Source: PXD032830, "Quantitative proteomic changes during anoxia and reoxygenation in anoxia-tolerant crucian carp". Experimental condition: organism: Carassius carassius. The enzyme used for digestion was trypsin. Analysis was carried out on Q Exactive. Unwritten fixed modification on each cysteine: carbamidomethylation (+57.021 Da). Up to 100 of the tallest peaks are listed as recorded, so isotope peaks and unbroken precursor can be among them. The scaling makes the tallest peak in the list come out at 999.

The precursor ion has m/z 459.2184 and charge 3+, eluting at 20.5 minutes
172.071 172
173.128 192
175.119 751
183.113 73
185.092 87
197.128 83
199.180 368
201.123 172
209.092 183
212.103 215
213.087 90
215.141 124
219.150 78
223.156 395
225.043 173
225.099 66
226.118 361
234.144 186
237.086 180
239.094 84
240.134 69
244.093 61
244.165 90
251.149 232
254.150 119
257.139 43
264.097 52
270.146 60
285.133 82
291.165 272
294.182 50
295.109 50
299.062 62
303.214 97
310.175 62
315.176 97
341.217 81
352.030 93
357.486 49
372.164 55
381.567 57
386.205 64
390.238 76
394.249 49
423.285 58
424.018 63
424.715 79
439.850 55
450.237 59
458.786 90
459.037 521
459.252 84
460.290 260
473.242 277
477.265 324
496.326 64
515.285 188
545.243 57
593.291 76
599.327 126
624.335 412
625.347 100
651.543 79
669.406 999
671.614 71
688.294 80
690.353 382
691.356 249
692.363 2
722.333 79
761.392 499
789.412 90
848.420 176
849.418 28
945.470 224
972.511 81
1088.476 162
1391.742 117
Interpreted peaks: b2 172.071 | y2 234.144 | y3 291.165 | int(SHF) 372.164 | y4 390.238 | y8++ 424.715 | y9++ 473.242 | y5 477.265 | y6 624.335 | y7 761.392 | y8 848.420 | y8 13C 849.418 | y9 945.470 | y10-NH3 1088.476
Candidate peptides: {"NGVCPSHFSVGSK": "firm"}
Formula: C58H90N18O19S
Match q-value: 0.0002
Measured neutral mass: 1374.633 Da
Order not fixed by the main ion series: N1-G2, V3-C4, S12-K13